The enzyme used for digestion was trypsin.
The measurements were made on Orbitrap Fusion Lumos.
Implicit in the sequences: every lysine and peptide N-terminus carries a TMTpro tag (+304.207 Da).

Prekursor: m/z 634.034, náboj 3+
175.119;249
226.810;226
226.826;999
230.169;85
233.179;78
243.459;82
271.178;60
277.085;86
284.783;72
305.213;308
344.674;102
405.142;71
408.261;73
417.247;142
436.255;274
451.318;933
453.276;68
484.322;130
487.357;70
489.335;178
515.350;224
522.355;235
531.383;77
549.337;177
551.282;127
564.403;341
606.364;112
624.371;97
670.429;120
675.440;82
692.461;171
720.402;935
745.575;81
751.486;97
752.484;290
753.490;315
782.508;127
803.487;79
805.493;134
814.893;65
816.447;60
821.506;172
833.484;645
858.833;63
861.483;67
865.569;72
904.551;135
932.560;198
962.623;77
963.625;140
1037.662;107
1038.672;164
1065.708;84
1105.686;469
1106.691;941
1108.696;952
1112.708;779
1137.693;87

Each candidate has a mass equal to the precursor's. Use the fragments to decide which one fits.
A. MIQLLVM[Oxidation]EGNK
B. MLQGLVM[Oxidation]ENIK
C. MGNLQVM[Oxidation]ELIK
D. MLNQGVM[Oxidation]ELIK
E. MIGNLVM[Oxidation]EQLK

E. The number of matched b and y ions is 3 for A, 4 for B, 4 for C, 4 for D and 10 for E.

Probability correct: 99%
Ions assigned: 305.21 is cleaved tag | 405.14 is M[Oxidation]EQ internal | 408.26 is a1 | 436.26 is b1 | 451.32 is y1 | 549.34 is b2 | 564.40 is y2 | 606.36 is b3 | 675.44 is y3-17 | 692.46 is y3 | 720.40 is b4 | 803.49 is y4-18 | 805.49 is a5 | 821.51 is y4 | 833.48 is b5 | 932.56 is b6